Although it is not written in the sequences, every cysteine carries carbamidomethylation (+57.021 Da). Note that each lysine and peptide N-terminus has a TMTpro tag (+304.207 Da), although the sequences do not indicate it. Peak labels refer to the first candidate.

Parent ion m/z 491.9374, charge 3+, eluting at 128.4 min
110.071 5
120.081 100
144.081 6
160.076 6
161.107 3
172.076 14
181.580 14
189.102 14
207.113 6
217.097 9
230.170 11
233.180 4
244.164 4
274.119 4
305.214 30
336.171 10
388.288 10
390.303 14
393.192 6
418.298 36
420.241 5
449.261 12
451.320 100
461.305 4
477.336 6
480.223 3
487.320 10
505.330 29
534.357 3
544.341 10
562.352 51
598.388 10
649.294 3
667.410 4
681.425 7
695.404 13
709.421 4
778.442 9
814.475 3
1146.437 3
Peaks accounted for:
ion	m/z
immonium F	120.081
whole tag	305.214
a1	390.303
b1	418.298
y1	451.320
a2	477.336
b2-H2O	487.320
b2	505.330
a3	534.357
b3-H2O	544.341
b3	562.352
y2	598.388
y3-H3PO4	667.410
a4	681.425
b4	709.421
b5-H3PO4	778.442
y4-H3PO4	814.475
ID: LSGFS(ph)FK (0.99)
Calculated monoisotopic mass: 1472.7926 Da
Matched intensity: 71%

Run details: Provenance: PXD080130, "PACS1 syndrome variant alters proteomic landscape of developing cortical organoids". This one is from Homo sapiens. Conditions of this sample: material: cortical organoids. Peptides were generated by digestion with trypsin. The instrument was Orbitrap Fusion Lumos, and the fragmentation method was HCD.